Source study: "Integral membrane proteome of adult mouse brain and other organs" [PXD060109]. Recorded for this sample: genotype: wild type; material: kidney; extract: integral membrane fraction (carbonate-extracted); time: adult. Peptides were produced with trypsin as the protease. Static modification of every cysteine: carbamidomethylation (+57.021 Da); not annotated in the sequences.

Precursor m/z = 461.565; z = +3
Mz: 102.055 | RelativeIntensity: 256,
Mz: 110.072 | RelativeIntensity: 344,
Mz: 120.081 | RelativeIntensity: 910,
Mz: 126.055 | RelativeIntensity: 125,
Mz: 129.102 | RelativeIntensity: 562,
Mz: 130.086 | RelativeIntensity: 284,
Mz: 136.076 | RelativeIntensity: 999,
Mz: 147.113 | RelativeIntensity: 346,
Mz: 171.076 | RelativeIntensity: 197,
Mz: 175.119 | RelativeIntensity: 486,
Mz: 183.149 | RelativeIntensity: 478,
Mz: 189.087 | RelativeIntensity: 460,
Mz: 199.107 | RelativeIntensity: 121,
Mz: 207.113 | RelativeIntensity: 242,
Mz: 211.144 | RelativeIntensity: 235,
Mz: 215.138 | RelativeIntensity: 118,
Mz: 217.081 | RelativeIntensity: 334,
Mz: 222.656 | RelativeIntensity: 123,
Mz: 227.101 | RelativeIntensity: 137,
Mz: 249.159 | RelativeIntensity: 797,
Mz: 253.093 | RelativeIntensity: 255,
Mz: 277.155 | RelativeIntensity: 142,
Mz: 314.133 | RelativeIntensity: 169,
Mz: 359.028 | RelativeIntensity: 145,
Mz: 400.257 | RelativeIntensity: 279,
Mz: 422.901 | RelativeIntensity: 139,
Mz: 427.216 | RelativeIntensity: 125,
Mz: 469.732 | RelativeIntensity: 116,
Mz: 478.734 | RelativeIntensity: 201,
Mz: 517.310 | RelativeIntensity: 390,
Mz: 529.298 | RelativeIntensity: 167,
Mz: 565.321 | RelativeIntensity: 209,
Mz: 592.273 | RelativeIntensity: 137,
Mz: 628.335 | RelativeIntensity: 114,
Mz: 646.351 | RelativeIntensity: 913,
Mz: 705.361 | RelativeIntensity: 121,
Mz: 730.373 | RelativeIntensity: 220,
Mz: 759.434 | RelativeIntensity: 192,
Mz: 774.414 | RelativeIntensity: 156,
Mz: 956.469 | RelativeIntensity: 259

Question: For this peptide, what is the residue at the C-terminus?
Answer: K (lysine).

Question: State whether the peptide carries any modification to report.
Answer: No modifications to list.

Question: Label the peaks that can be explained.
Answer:
147.113,y1 +K
400.257,y4 +GPV
529.298,y5 +E
730.373,y7 +SN
956.469,y9 +PE
478.734,y9(2+)
217.081,b2 +SE
314.133,b3 +P
427.216,b4 +I
129.102,y1-H2O
130.086,y1-NH3
469.732,y9-H2O(2+)
189.087,a2
102.055,Imm-E

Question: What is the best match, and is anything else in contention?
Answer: {"SEPIPESNEGPVK": 0.99}

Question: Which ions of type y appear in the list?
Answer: y1, y4, y5, y7 and y9.